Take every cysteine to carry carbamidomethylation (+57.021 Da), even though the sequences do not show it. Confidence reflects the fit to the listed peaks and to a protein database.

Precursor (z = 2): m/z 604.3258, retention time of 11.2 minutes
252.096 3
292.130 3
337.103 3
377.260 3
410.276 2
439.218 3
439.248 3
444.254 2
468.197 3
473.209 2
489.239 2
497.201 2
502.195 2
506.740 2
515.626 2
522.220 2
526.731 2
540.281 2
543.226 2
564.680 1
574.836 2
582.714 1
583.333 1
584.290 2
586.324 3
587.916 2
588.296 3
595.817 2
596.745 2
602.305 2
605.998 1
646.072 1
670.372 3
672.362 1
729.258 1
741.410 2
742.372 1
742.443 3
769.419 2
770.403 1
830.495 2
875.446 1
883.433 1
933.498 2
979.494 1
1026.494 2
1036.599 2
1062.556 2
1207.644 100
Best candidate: VRGAAQSVYEK
Conf.: 0.90
PTMs: none; Monoisotopic mass: 1206.6357 Da; Bonds covered: 3 of 10; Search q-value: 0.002; Source protein: DUF4167 domain-containing protein (CCNA_00920, A0A0H3C6N5); Protein positions: 42-52; Species: Caulobacter vibrioides
Matched peaks:
439.218 y3
583.333 b6
595.817 prec-NH3 2+
670.372 b7
769.419 b8
1207.644 prec

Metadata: The sample is from Caulobacter vibrioides NA1000. The sample: strain: NA1000; medium: PYE. For digestion, trypsin was used. Instrument of acquisition: timsTOF Pro.